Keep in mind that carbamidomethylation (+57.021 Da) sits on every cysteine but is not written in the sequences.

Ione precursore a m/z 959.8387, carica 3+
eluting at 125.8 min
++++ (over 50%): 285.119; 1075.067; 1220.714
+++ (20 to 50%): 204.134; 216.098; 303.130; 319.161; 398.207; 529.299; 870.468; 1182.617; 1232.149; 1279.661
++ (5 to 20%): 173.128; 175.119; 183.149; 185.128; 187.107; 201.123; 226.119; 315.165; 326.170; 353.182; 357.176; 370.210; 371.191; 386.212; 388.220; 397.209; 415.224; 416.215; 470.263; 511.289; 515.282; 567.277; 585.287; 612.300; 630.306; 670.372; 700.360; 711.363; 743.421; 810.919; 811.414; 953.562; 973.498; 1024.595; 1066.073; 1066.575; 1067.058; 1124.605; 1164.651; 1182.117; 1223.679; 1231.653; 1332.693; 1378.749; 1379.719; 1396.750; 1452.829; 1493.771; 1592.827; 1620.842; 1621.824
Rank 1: TNSIVDVPQGDELLGRVVDGLGNPIDGK 90%
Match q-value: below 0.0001
Protein's organism: Ruegeria pomeroyi
Order not shown by the fragments: T1-N2, P8-L14, R16-D19, G20-L21, G22-N23, P24-I25, G27-K28
Assignments:
| m/z | ion |
|---|---|
| 1075.067 | y21++ |
| 285.119 | b3-H2O+ |
| 529.299 | y5+ |
| 216.098 | b2+ |
| 303.130 | b3+ |
| 870.468 | y9+ |
| 1182.617 | y23++ iso1 |
| 1232.149 | y24++ iso1 |
| 398.207 | b4-H2O+ |
| 319.161 | y3+ |
| 204.134 | y2+ |
| 1182.117 | y23++ |
| 1231.653 | y24++ |
| 1066.575 | y21-H2O++ iso1 |
| 1124.605 | y22++ |
| 201.123 | int. SI |
| 416.215 | b4+ |
| 371.191 | int. VVDG |
| 326.170 | int. PID |
| 173.128 | int. SI-CO |
| 700.360 | y7+ |
| 415.224 | y4-NH3+ |
| 388.220 | a4+ |
| 226.119 | int. PQ |
| 612.300 | b6-H2O+ |
| 315.165 | int. NSI |
| 515.282 | b5+ |
| 630.306 | b6+ |
| 1378.749 | y14-H2O+ |
| 511.289 | y5-H2O+ |
| 1379.719 | y14-NH3+ |
| 670.372 | y13++ |
| 1066.073 | y21-H2O++ |
| 1396.750 | y14+ |
| 187.107 | y2-NH3+ |
| 711.363 | b7-H2O+ |

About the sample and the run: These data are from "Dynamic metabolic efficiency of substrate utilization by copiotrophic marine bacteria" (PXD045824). Species listed for the study: Alteromonas macleodii and Ruegeria pomeroyi DSS-3. Conditions of this sample: strain: DSS-3; material: cells; medium: glucose + acetate. The digest was prepared with trypsin. The instrument used was Orbitrap Fusion.